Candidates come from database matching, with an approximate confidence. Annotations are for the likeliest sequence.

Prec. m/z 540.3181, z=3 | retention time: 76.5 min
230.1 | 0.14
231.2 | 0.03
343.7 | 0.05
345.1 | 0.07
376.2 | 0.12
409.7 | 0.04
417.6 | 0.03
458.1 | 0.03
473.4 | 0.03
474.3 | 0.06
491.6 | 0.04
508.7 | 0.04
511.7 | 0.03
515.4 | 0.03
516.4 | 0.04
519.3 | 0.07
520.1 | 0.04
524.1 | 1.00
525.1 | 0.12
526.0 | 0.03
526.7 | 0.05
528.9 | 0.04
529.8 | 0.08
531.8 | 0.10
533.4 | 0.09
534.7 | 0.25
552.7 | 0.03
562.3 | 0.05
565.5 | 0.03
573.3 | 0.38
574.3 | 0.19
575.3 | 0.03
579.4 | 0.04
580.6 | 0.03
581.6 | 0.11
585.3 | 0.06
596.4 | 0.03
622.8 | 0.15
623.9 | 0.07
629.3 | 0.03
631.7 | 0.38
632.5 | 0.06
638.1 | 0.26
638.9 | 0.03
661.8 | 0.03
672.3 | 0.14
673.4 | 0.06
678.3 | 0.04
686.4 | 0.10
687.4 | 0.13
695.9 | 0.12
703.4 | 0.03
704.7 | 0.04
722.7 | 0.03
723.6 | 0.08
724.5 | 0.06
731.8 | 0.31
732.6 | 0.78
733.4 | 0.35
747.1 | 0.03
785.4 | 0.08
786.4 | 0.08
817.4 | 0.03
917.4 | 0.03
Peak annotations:
- 376.2: y(1)
- 703.4: y(5)
- 474.3: y(7)^2
- 524.1: y(8)^2
- 581.6: y(9)^2
- 638.1: y(10)^2
- 345.1: b(1)
- 458.1: b(2)
- 573.3: b(3)
- 672.3: b(4)
- 785.4: b(5)
- 622.8: b(10)^2
- 686.4: y(5)-NH3
- 673.4: b(4) iso1
Possible identities: {"[TMT6plex]-DIDVIMGGGRK[TMT6plex]": "99%"}
Mods: a TMT 6/10/11-plex tag on the N-terminus and a TMT 6/10/11-plex tag on K11 | Formula: C64[13C]8H125N17[15N]2O20S | Calculated monoisotopic mass: 1617.9278 Da | Precursor mass error: +2.9 ppm | Matched intensity: 36% | Backbone bonds with an ion: 7 of 10 | Source protein: Alkaline phosphatase, tissue-nonspecific isozyme (ALPL, P05186) | Protein's organism: Homo sapiens | Measured neutral mass: 1617.932 Da | Order not shown by the fragments: G7-R10

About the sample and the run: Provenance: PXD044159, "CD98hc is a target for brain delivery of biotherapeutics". The sample derives from Homo sapiens. Protein digestion was performed with trypsin. Tandem mass spectra were obtained on Orbitrap Fusion by means of CID fragmentation. The fragment scans are low resolution (about ±0.5 m/z).